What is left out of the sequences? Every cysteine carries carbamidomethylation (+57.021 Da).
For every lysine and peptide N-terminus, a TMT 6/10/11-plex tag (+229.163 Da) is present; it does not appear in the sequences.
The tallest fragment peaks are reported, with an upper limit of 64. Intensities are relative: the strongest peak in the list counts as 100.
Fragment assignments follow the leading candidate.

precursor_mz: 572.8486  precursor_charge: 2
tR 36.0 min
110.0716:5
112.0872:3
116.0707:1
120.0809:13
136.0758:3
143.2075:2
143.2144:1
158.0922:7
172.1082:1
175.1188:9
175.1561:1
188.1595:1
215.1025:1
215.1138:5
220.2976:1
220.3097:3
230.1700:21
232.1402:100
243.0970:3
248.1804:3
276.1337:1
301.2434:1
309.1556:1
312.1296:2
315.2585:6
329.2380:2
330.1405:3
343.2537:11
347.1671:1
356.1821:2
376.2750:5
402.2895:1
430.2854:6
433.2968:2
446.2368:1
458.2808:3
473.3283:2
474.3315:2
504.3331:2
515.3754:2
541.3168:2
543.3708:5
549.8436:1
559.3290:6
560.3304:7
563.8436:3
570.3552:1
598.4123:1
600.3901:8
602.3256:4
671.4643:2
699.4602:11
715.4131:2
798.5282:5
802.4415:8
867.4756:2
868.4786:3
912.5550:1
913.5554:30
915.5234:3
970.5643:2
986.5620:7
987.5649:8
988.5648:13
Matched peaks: y1 (175.1188), y2 (232.1402), y3 (347.1671), y4 (446.2368), y6 (602.3256), y7 (715.4131), y8 (802.4415), b1 (343.2537), b2 (430.2854), b3 (543.3708), b4 (600.3901), b5 (699.4602), b6 (798.5282), b7 (913.5554), y1-NH3 (158.0922), y2-NH3 (215.1138), y3-NH3 (330.1405), a1 (315.2585), a2 (402.2895), a3 (515.3754), a5 (671.4643), prec-H2O^2+ (563.8436), internal VD (215.1025), immonium R-NH3 (112.0872), whole tag (230.1700)
Candidate: LSLGVVDGR, 99%
Modifications: only the fixed ones
Formula: C47[13C]4H90N13[15N]O15
Precursor mass error: +1.0 ppm
Bonds covered: 8 of 8
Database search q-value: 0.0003
Observed mass: 1143.683 Da

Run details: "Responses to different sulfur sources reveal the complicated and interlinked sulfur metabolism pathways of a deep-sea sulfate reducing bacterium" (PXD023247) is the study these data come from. Species of origin: Oceanidesulfovibrio marinus. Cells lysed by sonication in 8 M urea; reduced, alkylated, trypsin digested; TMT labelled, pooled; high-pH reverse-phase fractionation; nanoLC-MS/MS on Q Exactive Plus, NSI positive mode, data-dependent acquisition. Recorded for this sample: run type: fraction series; strain: CS1; material: cells. Cleavage enzyme: trypsin. The measurements used Q Exactive Plus as the mass spectrometer and HCD for fragmentation.